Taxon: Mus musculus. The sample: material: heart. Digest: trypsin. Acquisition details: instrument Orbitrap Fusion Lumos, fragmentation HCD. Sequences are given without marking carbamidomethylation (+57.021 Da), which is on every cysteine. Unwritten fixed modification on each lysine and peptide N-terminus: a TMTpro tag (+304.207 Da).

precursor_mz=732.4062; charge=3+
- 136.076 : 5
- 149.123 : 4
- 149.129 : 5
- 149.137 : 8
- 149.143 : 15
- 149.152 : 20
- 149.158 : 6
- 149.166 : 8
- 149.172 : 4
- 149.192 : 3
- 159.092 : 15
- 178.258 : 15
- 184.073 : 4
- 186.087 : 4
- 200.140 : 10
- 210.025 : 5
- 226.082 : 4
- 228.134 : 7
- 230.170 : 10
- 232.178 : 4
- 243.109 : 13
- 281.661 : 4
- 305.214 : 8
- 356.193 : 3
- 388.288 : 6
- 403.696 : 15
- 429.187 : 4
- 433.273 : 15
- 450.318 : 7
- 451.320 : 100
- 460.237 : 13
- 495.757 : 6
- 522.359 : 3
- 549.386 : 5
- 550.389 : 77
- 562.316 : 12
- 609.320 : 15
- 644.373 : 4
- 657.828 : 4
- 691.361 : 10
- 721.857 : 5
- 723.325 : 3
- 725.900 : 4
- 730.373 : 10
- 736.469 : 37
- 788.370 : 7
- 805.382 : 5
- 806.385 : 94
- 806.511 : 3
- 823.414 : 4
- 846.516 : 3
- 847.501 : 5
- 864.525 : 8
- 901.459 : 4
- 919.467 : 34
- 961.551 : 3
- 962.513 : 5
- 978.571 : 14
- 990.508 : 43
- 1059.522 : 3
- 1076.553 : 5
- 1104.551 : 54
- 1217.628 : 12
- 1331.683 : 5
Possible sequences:
- QEEDLANINQWVK, probability 99%
Modifications: only the fixed ones | Precursor mass error: +4.0 ppm | Intensity explained: 72% | Bond coverage: 12 of 12 | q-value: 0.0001 | Protein match: Alpha-2-antiplasmin (Serpinf2, Q61247) | Taxon: Mus musculus | Observed mass: 2194.197 Da | Residues whose order the peaks leave open: none
Labelled peaks: 159.092 imm(W) | 186.087 int AN | 200.140 int NI-CO | 228.134 int NI | 243.109 int NQ | 305.214 intact tag | 356.193 int INQ | 429.187 int NQW | 433.273 b1 | 451.320 y1 | 550.389 y2 | 562.316 b2 | 691.361 b3 | 736.469 y3 | 788.370 b4-H2O | 806.385 b4 | 846.516 y4-H2O | 847.501 y4-NH3 | 864.525 y4 | 901.459 b5-H2O | 919.467 b5 | 961.551 y5-NH3 | 962.513 a6 | 978.571 y5 | 990.508 b6 | 1076.553 a7 | 1104.551 b7 | 1217.628 b8 | 1331.683 b9